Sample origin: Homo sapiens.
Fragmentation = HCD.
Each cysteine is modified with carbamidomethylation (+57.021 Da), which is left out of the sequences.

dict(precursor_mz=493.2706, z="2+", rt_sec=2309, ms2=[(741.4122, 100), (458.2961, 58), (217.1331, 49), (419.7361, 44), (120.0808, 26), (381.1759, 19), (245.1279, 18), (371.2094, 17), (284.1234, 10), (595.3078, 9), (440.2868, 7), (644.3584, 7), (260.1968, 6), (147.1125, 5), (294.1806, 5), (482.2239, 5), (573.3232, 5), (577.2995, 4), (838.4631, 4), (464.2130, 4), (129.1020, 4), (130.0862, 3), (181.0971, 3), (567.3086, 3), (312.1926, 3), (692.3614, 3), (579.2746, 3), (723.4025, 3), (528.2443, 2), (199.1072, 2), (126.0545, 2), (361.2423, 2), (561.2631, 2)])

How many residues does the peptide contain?
9 amino acid residues.

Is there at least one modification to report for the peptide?
No modifications to list.

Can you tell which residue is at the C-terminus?
Lysine, written K.

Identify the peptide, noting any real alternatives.
FPPADPTIK (confident)

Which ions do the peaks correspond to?
120.08 = imm(F), 129.10 = y(1)-H2O, 130.09 = y(1)-NH3, 147.11 = y(1), 181.10 = int PT-H2O, 199.11 = int PT, 217.13 = a(2), 245.13 = b(2), 260.20 = y(2), 284.12 = int PAD, 294.18 = int PTI-H2O, 312.19 = int PTI, 361.24 = y(3), 371.21 = y(7)++, 381.18 = int PPAD, 419.74 = y(8)++, 440.29 = y(4)-H2O, 458.30 = y(4), 482.22 = int PADPT, 528.24 = b(5), 573.32 = y(5), 579.27 = int PPADPT, 595.31 = int PADPTI, 644.36 = y(6), 723.40 = y(7)-H2O, 741.41 = y(7), 838.46 = y(8)

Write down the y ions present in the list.
y1, y2, y3, y4, y5, y6, y7 and y8.

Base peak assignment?
That peak, m/z 741.4122, is y(7): the last 7 residues (PADPTIK), charge 1+.

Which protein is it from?
Glutathione S-transferase theta-1 (GSTT1, P30711), residues 220 to 228.